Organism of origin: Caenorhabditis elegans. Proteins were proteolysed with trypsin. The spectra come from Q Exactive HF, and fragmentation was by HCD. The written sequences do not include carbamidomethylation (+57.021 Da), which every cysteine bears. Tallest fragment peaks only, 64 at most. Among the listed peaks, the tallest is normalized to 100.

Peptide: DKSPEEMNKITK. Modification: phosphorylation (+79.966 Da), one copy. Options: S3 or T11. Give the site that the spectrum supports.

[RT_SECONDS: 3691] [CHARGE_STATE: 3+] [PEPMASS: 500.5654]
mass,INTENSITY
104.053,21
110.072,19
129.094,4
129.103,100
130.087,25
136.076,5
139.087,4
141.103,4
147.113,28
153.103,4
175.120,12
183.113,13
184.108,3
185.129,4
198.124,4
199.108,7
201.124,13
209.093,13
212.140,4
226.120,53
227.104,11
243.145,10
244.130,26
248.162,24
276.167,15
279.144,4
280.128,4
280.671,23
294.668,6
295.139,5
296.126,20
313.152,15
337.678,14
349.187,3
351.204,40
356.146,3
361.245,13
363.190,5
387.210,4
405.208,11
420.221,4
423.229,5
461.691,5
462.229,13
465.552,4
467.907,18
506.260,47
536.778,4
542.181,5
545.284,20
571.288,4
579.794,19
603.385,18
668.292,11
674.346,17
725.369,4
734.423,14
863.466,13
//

Looking at y2 at 248.162, y9^2 at 545.284 and y5 at 603.385, the match is with S3, not with T11. The modification is located at S3, i.e. DKS[Phospho]PEEMNKITK.

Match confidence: 99%
Marked peaks: 104.053 [immonium M] | 129.103 [y1-H2O] | 130.087 [y1-NH3] | 147.113 [y1] | 226.120 [b2-H2O] | 227.104 [b2-NH3] | 243.145 [internal NK] | 244.130 [b2] | 248.162 [y2] | 313.152 [b3-H3PO4] | 356.146 [internal PEE] | 361.245 [y3] | 423.229 [y7-H2O^2] | 467.907 [precursor-H3PO4^3] | 536.778 [y9-NH3^2] | 545.284 [y9^2] | 579.794 [y10-H3PO4^2] | 603.385 [y5] | 668.292 [b6-H3PO4] | 734.423 [y6] | 863.466 [y7]